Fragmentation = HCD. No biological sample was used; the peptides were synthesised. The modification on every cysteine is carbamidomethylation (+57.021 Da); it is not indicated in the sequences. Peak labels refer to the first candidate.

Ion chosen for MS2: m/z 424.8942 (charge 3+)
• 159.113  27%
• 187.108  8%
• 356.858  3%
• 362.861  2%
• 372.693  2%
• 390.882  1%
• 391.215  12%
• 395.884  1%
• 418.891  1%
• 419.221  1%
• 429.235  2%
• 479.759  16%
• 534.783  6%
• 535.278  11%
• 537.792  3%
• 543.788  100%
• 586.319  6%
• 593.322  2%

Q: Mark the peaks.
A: 159.113 is a2 | 187.108 is b2 | 362.861 is y8+++ | 372.693 is y5++ | 395.884 is y9+++ | 418.891 is precursor-H2O+++ | 419.221 is precursor-NH3+++ | 429.235 is y6++ | 479.759 is y7++ | 534.783 is y8-H2O++ | 535.278 is y8-NH3++ | 543.788 is y8++ | 593.322 is y9++

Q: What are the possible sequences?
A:
  SVQTISRYYR (confidence 99%)